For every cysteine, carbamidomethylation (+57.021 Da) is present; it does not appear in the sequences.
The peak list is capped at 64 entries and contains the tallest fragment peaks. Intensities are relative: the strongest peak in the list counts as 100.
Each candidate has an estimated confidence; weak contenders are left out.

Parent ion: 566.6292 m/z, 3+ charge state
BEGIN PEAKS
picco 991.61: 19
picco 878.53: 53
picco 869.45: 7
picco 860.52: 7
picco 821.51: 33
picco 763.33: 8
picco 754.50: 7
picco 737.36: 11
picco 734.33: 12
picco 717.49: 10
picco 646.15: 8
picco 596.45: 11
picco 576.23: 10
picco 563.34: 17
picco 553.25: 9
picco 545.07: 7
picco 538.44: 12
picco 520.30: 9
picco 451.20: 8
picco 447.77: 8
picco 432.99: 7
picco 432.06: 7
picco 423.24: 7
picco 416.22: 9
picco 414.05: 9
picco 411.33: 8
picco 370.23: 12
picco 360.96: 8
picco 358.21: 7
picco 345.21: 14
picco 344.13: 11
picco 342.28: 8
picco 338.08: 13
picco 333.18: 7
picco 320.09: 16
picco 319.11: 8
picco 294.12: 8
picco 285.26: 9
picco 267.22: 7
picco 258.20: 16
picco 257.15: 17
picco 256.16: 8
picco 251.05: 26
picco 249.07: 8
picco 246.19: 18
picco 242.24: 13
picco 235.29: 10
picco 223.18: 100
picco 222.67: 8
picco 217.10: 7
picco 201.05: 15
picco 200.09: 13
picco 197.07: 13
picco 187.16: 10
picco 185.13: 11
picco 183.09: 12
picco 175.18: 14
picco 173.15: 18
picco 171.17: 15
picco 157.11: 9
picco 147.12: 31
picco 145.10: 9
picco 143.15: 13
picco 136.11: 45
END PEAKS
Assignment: SYSIGAQLGSGNFAVVK
Estimated confidence: 0.99
Modified residues: none; Monoisotopic mass: 1696.8784 Da; Mass error: -7.5 ppm; Bonds covered: 12 of 16; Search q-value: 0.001; Taxon: Prymnesium parvum; Observed mass: 1696.866 Da; Stretches of unproven order: S1-Y2, G5-Q7, G11-N12
Labelled peaks: 136.11: imm Y, 147.12: y1, 173.15: y3^2+, 223.18: a2, 246.19: y2, 251.05: b2, 320.09: b3-H2O, 338.08: b3, 345.21: y3, 411.33: y8^2+, 416.22: y4, 423.24: a4, 451.20: b4, 563.34: y5, 734.33: y7, 821.51: y8, 878.53: y9, 991.61: y10

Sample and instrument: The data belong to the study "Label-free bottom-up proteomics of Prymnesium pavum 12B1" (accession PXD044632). The sample is from Prymnesium parvum. Digestion enzyme: trypsin. Run on Orbitrap Fusion, fragmented with HCD. Expect fragment mass errors of up to 0.5 m/z.